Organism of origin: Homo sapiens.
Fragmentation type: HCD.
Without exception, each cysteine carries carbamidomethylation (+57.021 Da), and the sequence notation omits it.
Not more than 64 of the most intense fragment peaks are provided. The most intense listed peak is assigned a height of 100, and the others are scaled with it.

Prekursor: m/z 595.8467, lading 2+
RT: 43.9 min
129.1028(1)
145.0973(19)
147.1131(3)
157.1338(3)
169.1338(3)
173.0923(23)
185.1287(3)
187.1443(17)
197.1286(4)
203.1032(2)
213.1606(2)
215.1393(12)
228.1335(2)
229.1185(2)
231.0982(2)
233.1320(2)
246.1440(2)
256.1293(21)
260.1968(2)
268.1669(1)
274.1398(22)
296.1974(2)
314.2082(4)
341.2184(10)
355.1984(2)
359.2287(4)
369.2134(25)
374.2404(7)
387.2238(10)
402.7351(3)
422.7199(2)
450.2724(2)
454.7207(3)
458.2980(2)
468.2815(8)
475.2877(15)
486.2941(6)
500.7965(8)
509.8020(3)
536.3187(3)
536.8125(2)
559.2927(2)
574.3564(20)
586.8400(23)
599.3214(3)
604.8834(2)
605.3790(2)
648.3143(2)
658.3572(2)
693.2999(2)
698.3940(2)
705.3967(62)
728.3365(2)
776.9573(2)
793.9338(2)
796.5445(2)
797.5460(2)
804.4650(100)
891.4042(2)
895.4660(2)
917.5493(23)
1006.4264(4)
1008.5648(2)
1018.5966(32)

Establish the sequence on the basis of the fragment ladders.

With a charge of 2+, the precursor at m/z 595.8467 amounts to 1189.679 Da as a neutral molecule.

y-ion ladder, read starting at the C-terminus, from H2O plus a proton (19.018):
y1 147.1131: +128.0953 = K
y2 260.1968: +113.0837 = L/I
y3 374.2404: +114.0436 = N
y4 475.2877: +101.0473 = T
y5 574.3564: +99.0687 = V
y6 705.3967: +131.0403 = M
y7 804.4650: +99.0683 = V
y8 917.5493: +113.0843 = L/I
y9 1018.5966: +101.0473 = T
Remainder from the last y ion to MH+: 172.09 = tentatively A + T, order unknown

b ladder, starting at 1.007 for a proton, read from the N-terminus:
b2 173.0923: +172.0850 = tentatively A + T, order unknown
b3 274.1398: +101.0475 = T
b4 387.2238: +113.0840 = L/I
b5 486.2941: +99.0703 = V

Putting the steps together: {172.0850}TLVMVTNLK. This is not a full sequence. Read L as L or I.

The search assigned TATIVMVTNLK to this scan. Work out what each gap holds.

TA weighs 172.085, for the gap of 172.0850.
The whole peptide comes to 1189.674 Da, against 1189.679 measured.

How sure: 0.99
Identified fragments: y1-H2O = 129.1028, a2 = 145.0973, y1 = 147.1131, b2 = 173.0923, TI-CO internal = 187.1443, TI-H2O internal = 197.1286, IV internal = 213.1606, TI internal = 215.1393, NL internal = 228.1335, a3 = 246.1440, b3-H2O = 256.1293, y2 = 260.1968, b3 = 274.1398, TIV-H2O internal = 296.1974, TIV internal = 314.2082, a4 = 359.2287, b4-H2O = 369.2134, y3 = 374.2404, b4 = 387.2238, y7²⁺ = 402.7351, y8-H2O²⁺ = 450.2724, a5 = 458.2980, b5-H2O = 468.2815, y4 = 475.2877, b5 = 486.2941, y9-H2O²⁺ = 500.7965, y9²⁺ = 509.8020, y10-H2O²⁺ = 536.3187, y10-NH3²⁺ = 536.8125, y5 = 574.3564, prec-H2O²⁺ = 586.8400, b6-H2O = 599.3214, b7-H2O = 698.3940, y6 = 705.3967, y7 = 804.4650, y8 = 917.5493, y9 = 1018.5966